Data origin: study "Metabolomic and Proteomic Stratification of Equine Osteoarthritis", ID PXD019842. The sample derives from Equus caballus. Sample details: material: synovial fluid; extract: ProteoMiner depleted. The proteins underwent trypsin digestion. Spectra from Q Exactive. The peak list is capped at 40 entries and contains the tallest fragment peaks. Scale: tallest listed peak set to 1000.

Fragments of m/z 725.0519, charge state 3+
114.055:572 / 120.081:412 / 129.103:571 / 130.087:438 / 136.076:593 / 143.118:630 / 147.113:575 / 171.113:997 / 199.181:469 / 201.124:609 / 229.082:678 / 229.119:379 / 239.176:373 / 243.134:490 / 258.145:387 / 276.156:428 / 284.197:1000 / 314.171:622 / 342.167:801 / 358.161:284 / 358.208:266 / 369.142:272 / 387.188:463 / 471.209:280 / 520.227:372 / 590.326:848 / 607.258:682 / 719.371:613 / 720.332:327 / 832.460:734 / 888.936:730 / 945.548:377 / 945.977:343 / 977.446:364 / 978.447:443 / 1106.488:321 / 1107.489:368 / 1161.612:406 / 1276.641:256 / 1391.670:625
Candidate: IGIIGGTGLDDSEILEGRTEK, probability 99%
Monoisotopic mass: 2172.1274 Da
Precursor error: +3.0 ppm
Intensity explained: 55%
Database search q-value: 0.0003
Identified fragments:
147.11: y1 +K
276.16: y2 +E
590.33: y5 +GRT
719.37: y6 +E
832.46: y7 +L
1161.61: y10 +SEI
1276.64: y11 +D
1391.67: y12 +D
888.94: y17²⁺
171.11: b2 +IG
284.20: b3 +I
129.10: y1-H2O
130.09: y1-NH3
258.15: y2-H2O
143.12: a2
201.12: int LD-CO
229.12: int LD
243.13: int EI
387.19: int TGLD